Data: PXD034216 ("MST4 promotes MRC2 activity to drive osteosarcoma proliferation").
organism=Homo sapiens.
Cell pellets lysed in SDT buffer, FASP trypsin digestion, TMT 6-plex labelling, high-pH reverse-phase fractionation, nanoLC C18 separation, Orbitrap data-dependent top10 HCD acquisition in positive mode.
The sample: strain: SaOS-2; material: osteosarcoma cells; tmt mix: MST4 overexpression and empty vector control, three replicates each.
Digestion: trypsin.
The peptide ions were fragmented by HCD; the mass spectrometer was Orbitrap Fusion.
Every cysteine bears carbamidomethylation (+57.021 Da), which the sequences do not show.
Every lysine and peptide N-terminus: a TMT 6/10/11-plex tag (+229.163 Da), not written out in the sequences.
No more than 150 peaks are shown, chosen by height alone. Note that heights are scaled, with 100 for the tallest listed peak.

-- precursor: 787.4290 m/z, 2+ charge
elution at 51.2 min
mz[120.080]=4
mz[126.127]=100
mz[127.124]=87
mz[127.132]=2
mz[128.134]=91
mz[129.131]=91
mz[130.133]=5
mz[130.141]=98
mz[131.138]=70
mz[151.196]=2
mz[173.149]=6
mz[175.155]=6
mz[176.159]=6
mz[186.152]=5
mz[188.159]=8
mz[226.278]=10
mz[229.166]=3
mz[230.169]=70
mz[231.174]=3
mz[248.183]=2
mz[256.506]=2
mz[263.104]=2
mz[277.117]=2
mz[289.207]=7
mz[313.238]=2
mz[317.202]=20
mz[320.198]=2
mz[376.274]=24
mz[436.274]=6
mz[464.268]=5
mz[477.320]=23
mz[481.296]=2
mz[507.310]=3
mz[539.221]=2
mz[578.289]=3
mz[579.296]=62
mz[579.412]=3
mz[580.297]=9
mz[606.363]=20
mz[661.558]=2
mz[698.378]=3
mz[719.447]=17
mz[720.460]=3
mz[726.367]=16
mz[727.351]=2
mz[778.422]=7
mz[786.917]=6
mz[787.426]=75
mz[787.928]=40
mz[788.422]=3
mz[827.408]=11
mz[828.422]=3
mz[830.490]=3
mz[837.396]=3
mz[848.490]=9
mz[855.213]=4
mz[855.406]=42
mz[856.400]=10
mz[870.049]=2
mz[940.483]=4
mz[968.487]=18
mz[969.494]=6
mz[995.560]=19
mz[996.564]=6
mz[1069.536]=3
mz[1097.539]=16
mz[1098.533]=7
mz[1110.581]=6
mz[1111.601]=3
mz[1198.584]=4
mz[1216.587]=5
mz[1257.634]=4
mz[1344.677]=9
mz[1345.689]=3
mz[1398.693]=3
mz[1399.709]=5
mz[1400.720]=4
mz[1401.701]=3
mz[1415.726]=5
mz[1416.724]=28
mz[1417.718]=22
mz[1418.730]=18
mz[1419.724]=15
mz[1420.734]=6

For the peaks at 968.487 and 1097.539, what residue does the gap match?
The residue mass of glutamate (E) is 129.043, which matches the gap of 129.052.

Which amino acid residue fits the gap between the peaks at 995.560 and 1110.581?
Spacing 115.021 -> aspartate (D), residue mass 115.027.

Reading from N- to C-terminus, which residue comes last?
Lysine, K.

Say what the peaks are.
120.08 Imm-F, 126.13 reporter ion, 127.12 reporter ion, 127.13 reporter ion, 128.13 reporter ion, 129.13 reporter ion, 130.13 reporter ion, 130.14 reporter ion, 131.14 reporter ion, 230.17 intact tag, 231.17 intact tag isotope, 277.12 internal-FE, 289.21 a1, 317.20 b1, 376.27 y1, 436.27 a2, 464.27 b2, 477.32 y2, 579.30 b3, 580.30 b3 isotope, 606.36 y3, 719.45 y4, 726.37 b4, 778.42 parent-H2O++, 787.43 parent++, 787.93 parent++ isotope, 827.41 a5, 830.49 y5-H2O, 837.40 b5-H2O, 848.49 y5, 855.41 b5, 968.49 b6, 969.49 b6 isotope, 995.56 y6, 996.56 y6 isotope, 1069.54 a7, 1097.54 b7, 1098.53 b7 isotope, 1110.58 y7, 1198.58 b8, 1257.63 y8

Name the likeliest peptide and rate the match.
SFDFEIETK
Estimated probability: 99%

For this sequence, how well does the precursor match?
Theoretical m/z 787.4293; mass error -0.4 ppm.

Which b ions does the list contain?
b1, b2, b3, b4, b5, b6, b7 and b8.

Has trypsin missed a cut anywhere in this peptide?
Zero missed sites.

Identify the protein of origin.
FACT complex subunit SSRP1 (SSRP1, Q08945), residues 388 to 396.